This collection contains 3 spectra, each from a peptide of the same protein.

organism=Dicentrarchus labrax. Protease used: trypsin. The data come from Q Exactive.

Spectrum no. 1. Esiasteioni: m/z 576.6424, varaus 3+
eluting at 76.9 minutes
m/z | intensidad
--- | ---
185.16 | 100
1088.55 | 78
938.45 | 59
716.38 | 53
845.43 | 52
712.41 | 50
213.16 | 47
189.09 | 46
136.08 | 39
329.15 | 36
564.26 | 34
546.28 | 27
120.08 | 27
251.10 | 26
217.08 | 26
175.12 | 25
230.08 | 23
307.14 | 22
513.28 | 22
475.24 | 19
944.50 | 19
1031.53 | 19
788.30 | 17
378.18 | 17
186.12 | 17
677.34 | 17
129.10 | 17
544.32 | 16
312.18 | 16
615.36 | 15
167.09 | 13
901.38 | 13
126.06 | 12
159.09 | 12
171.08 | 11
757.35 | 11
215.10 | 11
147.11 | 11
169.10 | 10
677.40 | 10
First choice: IVVDNVGSVEGLAYHR (high)
Assignments: 136.08 = Y immonium, 175.12 = y1, 185.16 = a2, 213.16 = b2, 215.10 = internal VD, 230.08 = internal DN, 312.18 = y2, 329.15 = internal VDN, 475.24 = y3, 546.28 = y4, 716.38 = y6, 845.43 = y7, 944.50 = y8, 1031.53 = y9, 1088.55 = y10

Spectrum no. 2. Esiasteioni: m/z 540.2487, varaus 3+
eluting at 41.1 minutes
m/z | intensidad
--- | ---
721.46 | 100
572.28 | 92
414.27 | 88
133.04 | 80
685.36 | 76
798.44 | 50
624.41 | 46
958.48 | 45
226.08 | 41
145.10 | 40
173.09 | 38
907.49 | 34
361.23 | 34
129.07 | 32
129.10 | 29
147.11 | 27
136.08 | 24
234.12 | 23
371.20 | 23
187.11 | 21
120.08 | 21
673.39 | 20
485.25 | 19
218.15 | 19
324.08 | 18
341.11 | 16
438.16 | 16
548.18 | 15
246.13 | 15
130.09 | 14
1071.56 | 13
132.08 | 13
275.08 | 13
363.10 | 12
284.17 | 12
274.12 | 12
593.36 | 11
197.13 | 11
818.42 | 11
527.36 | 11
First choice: AGGC(cam)SDIC(cam)LLSNSHK (high)
Assignments: 129.07 = b2, 129.10 = y1-H2O, 130.09 = y1-NH3, 133.04 = C(cam) immonium, 147.11 = y1, 234.12 = y4-H2O 2+, 275.08 = internal GGC(cam), 284.17 = y2, 363.10 = internal C(cam)SD, 371.20 = y3, 485.25 = y4, 548.18 = b6, 572.28 = y5, 685.36 = y6, 798.44 = y7, 958.48 = y8, 1071.56 = y9

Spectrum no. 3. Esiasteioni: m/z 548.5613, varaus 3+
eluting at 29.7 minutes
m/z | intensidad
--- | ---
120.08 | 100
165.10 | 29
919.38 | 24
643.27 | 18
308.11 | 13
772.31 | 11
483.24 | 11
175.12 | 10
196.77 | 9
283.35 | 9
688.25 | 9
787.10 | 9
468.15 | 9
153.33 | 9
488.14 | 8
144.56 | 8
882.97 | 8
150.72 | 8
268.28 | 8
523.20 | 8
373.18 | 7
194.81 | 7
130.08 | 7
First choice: FC(cam)TSTQFEC(cam)GNHR (high)
Assignments: 120.08 = F immonium, 175.12 = y1, 308.11 = b2, 483.24 = y4, 643.27 = y5, 772.31 = y6, 919.38 = y7

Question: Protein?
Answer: Low density lipoprotein receptor-related protein 1Ab (LOC127376798, A0A8C4EJQ8).